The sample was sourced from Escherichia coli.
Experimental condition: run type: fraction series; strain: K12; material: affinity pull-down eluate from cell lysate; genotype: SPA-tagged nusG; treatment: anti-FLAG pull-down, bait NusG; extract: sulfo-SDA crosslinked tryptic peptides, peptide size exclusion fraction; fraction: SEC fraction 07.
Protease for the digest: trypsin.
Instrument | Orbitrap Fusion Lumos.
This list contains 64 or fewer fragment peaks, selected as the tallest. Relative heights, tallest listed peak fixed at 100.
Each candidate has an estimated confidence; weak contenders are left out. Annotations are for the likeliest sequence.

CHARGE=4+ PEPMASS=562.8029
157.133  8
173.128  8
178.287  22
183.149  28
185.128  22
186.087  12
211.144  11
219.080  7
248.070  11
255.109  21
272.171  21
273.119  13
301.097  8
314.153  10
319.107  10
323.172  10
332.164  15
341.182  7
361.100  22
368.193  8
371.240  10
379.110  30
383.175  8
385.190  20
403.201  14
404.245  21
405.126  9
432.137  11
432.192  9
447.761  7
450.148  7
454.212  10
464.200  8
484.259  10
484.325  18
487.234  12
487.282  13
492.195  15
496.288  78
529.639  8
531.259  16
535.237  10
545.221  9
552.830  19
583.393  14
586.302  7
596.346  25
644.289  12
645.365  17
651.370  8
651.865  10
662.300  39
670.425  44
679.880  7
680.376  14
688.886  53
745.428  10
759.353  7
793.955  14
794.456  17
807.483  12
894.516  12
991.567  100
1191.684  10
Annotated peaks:
- 272.171: y2
- 371.240: y3
- 484.325: y4
- 583.393: y5
- 670.425: y6
- 807.483: y7
- 404.245: y7^2
- 894.516: y8
- 447.761: y8^2
- 991.567: y9
- 496.288: y9^2
- 552.830: y10^2
- 1191.684: y11
- 596.346: y11^2
- 688.886: y13^2
- 745.428: y14^2
- 793.955: y15^2
- 529.639: y15^3
- 185.128: b2
- 531.259: b5
- 662.300: b6
- 759.353: b7
- 487.282: y9-H2O^2
- 651.370: y12-H2O^2
- 651.865: y12-NH3^2
- 679.880: y13-H2O^2
- 680.376: y13-NH3^2
- 644.289: b6-H2O
- 157.133: a2
- 183.149: internal PI-CO
- 186.087: internal GQ
- 211.144: internal PI
- 219.080: internal SM
- 248.070: internal C[+57.0215]S
- 255.109: internal GQS-H2O
- 273.119: internal GQS
- 361.100: internal C[+57.0215]SM-H2O
- 379.110: internal C[+57.0215]SM
- 794.456: y15^2 M+1
Sequences that fit: {"LAVC[+57.0215]SMPIGQSLPSHSVIVPR": "99%"}
Mods: carbamidomethylation on C4 | Monoisotopic mass: 2247.1868 Da | Precursor error: -1.9 ppm | Bonds covered: 15 of 20 | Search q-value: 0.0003 | Order taken from the database: L1-A2, V3-S5, G9-Q10, P20-R21